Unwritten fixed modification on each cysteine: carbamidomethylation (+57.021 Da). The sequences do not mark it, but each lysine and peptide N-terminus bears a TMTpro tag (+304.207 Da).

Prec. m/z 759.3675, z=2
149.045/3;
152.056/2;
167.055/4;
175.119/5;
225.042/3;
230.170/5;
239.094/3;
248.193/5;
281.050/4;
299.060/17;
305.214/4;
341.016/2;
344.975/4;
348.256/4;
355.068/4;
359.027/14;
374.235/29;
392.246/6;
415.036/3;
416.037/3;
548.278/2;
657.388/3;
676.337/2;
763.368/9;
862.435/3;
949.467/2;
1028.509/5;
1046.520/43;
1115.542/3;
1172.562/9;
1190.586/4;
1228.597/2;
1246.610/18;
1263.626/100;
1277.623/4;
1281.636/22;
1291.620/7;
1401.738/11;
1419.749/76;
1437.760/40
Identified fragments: y1 (175.119); y5 (548.278); y6 (676.337); y7 (763.368); y8 (862.435); y9 (949.467); y10 (1046.520); y10-H2O (1028.509); b4-H3PO4 (657.388); cleaved tag (305.214)
Rank 1: S(ph)PSVSQSQASR, probability 99%
Modifications: phosphorylation on S1
Error: -0.2 ppm
Share of listed intensity explained: 16%

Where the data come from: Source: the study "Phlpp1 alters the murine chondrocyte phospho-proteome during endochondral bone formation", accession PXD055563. The sample comes from Mus musculus. Experimental condition: material: chondrocytes; extract: phosphopeptide enriched (Fe-NTA); fraction: 08. Proteins were cut into peptides with trypsin. Measurements were performed with Orbitrap Fusion Lumos as the instrument.